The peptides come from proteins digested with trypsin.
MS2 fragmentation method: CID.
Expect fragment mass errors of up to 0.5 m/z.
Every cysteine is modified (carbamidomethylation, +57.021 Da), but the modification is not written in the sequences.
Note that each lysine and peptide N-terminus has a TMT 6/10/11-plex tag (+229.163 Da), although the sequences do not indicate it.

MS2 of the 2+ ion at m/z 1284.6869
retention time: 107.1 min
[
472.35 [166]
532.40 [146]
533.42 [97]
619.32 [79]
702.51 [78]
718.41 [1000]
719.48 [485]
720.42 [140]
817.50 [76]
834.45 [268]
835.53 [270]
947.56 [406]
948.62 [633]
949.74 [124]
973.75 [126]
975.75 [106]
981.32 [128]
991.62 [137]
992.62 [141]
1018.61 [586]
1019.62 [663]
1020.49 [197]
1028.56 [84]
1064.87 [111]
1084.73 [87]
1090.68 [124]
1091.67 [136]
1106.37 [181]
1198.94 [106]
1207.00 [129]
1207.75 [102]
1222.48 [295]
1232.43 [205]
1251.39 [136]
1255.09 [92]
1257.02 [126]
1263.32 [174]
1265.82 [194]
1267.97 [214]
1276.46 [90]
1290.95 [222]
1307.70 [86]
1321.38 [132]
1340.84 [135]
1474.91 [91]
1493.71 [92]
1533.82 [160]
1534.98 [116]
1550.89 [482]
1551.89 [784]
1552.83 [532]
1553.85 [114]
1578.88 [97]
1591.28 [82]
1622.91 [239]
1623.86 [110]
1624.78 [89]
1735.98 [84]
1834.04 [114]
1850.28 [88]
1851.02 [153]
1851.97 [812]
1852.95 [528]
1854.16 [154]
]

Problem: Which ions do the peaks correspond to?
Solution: 532.40 -> y2 | 718.41 -> y4 | 991.62 -> y7 | 1090.68 -> y8 | 1550.89 -> y12 | 975.75 -> y16(2+) | 472.35 -> b2 | 619.32 -> b3 | 720.42 -> b4 | 834.45 -> b5 | 947.56 -> b6 | 1018.61 -> b7 | 1735.98 -> b14 | 1851.02 -> b15 | 1533.82 -> y12-17 | 702.51 -> b4-18 | 817.50 -> b5-17 | 719.48 -> y4 13C | 1534.98 -> y12-17 13C

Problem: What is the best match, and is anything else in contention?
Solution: EIFTNLAPFSEVSADGEKR, 0.99

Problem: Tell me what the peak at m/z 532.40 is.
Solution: Identity of m/z 532.40: y2 - the last 2 residues (KR), charge 1+.

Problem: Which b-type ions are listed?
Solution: b2, b3, b4, b5, b6, b7, b14 and b15.

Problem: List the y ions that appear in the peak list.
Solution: y2, y4, y7, y8, y12 and y16.